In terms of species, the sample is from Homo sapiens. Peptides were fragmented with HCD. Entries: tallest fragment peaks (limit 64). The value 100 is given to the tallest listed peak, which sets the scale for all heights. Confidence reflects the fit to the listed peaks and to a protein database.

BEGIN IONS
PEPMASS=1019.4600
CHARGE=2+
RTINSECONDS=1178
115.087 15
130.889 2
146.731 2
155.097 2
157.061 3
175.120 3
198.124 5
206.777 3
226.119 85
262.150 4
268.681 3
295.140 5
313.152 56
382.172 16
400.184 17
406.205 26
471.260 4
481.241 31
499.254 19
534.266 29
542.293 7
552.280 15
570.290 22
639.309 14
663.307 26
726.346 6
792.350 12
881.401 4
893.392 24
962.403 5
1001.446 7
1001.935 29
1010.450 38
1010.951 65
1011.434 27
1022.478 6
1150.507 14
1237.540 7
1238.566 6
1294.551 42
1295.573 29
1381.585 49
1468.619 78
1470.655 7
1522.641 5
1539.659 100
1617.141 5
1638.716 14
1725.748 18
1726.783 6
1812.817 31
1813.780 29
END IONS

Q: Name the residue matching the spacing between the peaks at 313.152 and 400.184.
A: It works out to 87.032, which fits serine (S) (residue mass 87.032).

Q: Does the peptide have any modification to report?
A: No, none to report.

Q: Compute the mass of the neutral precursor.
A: 2036.905 Da, which is the difference m/z − 1.00728 multiplied by 2.

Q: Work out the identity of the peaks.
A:
ion	m/z
y1	175.120
y2	262.150
y4	406.205
y5	534.266
y6	663.307
y7	792.350
y8	893.392
y10	1150.507
y11	1237.540
y12	1294.551
y13	1381.585
y14	1468.619
y15	1539.659
y16	1638.716
y17	1725.748
y18	1812.817
b2	226.119
b3	313.152
b4	400.184
b5	499.254
b6	570.290
y15-NH3	1522.641
y19-NH3²⁺	962.403
b3-H2O	295.140
b4-H2O	382.172
b5-H2O	481.241
b6-H2O	552.280
b7-H2O	639.309
b8-H2O	726.346
a2	198.124
a5	471.260
a6	542.293
precursor-H2O²⁺	1010.450
precursor-NH3²⁺	1010.951

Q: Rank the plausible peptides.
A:
1) PQSSVASSGSEQTEEQGSSR 99%

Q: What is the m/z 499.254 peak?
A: Peak m/z 499.254 -> b5: the first 5 residues (PQSSV), charge 1+.